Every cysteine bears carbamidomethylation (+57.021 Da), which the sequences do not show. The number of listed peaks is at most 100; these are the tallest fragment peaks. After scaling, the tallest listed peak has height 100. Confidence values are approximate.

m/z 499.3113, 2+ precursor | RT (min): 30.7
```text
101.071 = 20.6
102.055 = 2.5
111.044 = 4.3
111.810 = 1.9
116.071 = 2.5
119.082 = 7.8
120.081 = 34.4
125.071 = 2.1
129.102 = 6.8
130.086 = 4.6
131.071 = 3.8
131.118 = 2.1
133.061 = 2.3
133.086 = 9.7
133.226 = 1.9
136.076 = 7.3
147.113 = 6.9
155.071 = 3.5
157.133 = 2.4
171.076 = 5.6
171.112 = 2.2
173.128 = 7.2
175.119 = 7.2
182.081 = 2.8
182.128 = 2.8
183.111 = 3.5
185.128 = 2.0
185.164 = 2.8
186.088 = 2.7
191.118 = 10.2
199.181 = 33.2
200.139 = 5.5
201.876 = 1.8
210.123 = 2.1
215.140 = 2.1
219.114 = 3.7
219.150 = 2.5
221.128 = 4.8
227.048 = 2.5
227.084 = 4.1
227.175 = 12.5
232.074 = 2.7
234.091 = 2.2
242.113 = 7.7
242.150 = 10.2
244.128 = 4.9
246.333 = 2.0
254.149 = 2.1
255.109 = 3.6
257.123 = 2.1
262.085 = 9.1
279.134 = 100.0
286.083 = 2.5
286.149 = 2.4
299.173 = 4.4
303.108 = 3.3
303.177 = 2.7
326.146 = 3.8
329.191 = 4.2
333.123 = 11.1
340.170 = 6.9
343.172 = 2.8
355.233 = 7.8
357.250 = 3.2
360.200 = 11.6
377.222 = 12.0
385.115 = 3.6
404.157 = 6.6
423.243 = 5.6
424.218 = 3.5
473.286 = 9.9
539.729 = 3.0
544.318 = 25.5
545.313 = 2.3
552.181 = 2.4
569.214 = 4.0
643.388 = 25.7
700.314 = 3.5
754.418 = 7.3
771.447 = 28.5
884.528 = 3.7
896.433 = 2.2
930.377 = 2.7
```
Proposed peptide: ILQVALGQR
How sure: very strong, 99%
Competing matches: none
Modifications: none
Molecular formula: C44H80N14O12
Precursor mass error: +0.0 ppm
Share of listed intensity explained: 35%
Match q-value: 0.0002
Order not shown by the fragments: none
Fragment assignments:
101.071	imm Q
175.119	y1+
199.181	a2+
227.175	b2+
242.150	ALG internal
286.149	y2-NH3+
299.173	QVA internal
303.177	y2+
343.172	y3-NH3+
355.233	b3+
360.200	y3+
473.286	y4+
544.318	y5+
643.388	y6+
754.418	y7-NH3+
771.447	y7+
884.528	y8+

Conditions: The protease here was trypsin. The measurements used Q Exactive HF as the mass spectrometer and HCD for fragmentation.